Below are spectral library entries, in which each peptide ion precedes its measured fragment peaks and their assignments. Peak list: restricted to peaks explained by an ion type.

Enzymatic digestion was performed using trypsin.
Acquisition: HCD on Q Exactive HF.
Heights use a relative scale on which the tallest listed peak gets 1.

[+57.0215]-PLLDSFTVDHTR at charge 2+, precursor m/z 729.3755
110.072(0.089) <immonium H>
120.081(0.089) <immonium F>
127.087(1.000) <a1>
175.119(0.080) <y1>
201.123(0.054) <internal-TV>
229.118(0.014) <internal-LD>
240.171(0.522) <a2>
268.165(0.285) <b2>
276.167(0.011) <y2>
381.250(0.052) <b3>
396.200(0.013) <y3-17>
413.225(0.246) <y3>
496.276(0.038) <b4>
528.257(0.034) <y4>
583.310(0.016) <b5>
627.320(0.038) <y5>
875.434(0.045) <y7>
962.471(0.179) <y8>
1077.495(0.199) <y9>
1172.562(0.034) <y10-18>
1190.580(0.370) <y10>
1303.666(0.091) <y11>
Chance of being right: 85%

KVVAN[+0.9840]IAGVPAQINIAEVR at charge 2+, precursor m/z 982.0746
175.119(0.063) <y1>
200.175(0.012) <a2>
211.144(0.014) <b2-17>
228.171(0.018) <b2>
274.187(0.068) <y2>
286.139(0.047) <internal-VAN[+0.9840]>
297.156(0.018) <internal-PAQ>
309.228(0.037) <b3-18>
327.238(0.020) <b3>
341.217(0.014) <internal-INI>
371.190(0.012) <internal-AN[+0.9840]IA>
385.209(0.011) <internal-VVAN[+0.9840]>
398.276(0.038) <b4>
399.225(0.019) <internal-VAN[+0.9840]I>
474.266(0.019) <y4>
495.293(0.040) <b5-18>
513.309(0.085) <b5>
626.394(0.073) <b6>
669.428(0.015) <a7>
697.424(0.050) <b7>
726.450(0.014) <a8>
754.447(0.073) <b8>
825.515(0.045) <a9>
853.513(0.235) <b9>
1110.627(1.000) <y10>
1209.697(0.046) <y11>
1266.714(0.268) <y12>
1337.756(0.278) <y13>
1450.845(0.087) <y14>
1565.867(0.075) <y15>
1636.906(0.072) <y16>
1637.907(0.100) <y16 M+1>
1735.957(0.039) <y17>
Chance of being right: 98%